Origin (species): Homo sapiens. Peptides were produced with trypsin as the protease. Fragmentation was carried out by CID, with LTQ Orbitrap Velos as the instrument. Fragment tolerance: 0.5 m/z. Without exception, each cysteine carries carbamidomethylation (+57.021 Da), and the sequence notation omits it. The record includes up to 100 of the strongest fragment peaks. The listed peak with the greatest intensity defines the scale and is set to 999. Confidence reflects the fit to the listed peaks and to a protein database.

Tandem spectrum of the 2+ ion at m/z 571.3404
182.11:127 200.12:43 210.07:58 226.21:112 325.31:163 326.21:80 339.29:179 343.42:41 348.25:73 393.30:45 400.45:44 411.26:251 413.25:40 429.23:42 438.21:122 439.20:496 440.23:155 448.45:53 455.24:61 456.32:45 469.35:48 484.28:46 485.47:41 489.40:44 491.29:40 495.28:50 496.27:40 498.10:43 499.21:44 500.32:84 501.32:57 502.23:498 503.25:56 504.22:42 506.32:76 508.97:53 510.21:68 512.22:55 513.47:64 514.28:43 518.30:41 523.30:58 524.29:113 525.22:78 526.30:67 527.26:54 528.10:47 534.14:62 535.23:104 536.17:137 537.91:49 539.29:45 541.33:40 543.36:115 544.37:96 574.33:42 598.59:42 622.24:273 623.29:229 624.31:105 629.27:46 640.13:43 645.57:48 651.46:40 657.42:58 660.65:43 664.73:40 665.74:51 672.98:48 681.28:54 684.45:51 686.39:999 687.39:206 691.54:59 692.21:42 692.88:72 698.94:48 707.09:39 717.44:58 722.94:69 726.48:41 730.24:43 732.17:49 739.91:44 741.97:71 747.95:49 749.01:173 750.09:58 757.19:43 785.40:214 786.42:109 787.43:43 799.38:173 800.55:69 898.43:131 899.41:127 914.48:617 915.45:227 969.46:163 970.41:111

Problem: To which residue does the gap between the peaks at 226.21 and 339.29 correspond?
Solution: The gap equals 113.08 and corresponds to leucine or isoleucine (L/I), which has a residue mass of 113.08.

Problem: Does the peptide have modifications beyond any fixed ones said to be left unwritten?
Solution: Yes: a heavy SILAC label on K10.

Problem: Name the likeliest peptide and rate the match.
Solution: QVDLLAYIAK[Label:13C(6)15N(2)], strong, 85%; or QVDLALYIAK[Label:13C(6)15N(2)], very weak, 10%
These differ by one swap of neighbours.

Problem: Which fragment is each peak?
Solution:
200.12	a2
210.07	b2-H2O
226.21	y2
339.29	y3
438.21	b4-H2O
439.20	b4-NH3
440.23	b4-NH3 isotope
484.28	y4-H2O
502.23	y4
503.25	y4 isotope
622.24	b6-H2O
686.39	y6
687.39	y6 isotope
785.40	b7-H2O
786.42	b7-H2O isotope
799.38	y7
800.55	y7 isotope
898.43	b8-H2O
914.48	y8
915.45	y8 isotope
969.46	b9-H2O
970.41	b9-H2O isotope

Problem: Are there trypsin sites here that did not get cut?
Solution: None.

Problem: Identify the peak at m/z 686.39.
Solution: m/z 686.39 is assigned as y6, that is, the last 6 residues (LAYIAK), charge 1+.